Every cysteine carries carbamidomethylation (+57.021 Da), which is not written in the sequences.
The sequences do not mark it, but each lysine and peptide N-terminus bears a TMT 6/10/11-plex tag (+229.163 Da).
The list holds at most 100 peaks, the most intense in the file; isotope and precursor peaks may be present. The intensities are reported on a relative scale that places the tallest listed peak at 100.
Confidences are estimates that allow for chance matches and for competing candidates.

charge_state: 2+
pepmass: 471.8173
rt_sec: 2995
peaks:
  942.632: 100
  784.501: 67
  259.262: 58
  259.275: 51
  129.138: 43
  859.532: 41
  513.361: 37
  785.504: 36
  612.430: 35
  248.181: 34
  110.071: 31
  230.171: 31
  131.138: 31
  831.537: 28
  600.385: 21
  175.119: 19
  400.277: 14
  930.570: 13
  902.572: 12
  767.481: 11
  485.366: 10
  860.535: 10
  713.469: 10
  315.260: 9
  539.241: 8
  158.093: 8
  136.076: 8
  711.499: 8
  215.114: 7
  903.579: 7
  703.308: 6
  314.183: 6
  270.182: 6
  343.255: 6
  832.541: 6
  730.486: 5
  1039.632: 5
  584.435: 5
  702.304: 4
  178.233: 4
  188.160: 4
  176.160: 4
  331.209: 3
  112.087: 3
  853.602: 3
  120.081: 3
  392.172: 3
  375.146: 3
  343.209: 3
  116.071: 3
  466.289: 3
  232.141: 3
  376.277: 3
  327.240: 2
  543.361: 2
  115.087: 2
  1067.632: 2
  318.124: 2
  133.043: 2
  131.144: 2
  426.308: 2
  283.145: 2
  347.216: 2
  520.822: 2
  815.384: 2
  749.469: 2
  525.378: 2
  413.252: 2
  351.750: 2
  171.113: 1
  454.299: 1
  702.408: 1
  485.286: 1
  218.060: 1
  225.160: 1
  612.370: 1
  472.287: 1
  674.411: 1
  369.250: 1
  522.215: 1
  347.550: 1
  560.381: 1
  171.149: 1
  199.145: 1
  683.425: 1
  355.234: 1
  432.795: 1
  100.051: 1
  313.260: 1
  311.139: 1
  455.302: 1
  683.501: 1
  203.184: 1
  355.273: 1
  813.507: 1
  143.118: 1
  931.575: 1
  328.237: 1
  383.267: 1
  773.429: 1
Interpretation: IGIVVGR
P(correct): 99%
Modified residues: only the fixed ones | Chemical formula: C40[13C]4H80N11[15N]O10 | Precursor mass error: -2.6 ppm | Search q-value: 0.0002 | From protein: 6,7-dimethyl-8-ribityllumazine synthase (ribH, P11998) | Organism: Bacillus subtilis | Residues the ladder does not order: none
Peak assignments:
112.09,imm. R-NH3
129.14,tag reporter
131.14,tag reporter
131.14,tag reporter
158.09,y1-NH3
175.12,y1
215.11,y2-NH3
230.17,intact tag
232.14,y2
270.18,internal-GIV
314.18,y3-NH3
315.26,a1
331.21,y3
343.26,b1
369.25,internal-GIVV
400.28,b2
413.25,y4-NH3
485.37,a3
513.36,b3
543.36,y5
584.44,a4
600.39,y6
612.43,b4
683.50,a5
711.50,b5
942.63,prec

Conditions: The origin of the sample is Bacillus subtilis PY79. Sample conditions: strain: PY79; material: mature spores; extract: high pH reversed-phase peptide fraction; fraction: 8. Cleavage enzyme: trypsin. Instrument: Orbitrap Fusion.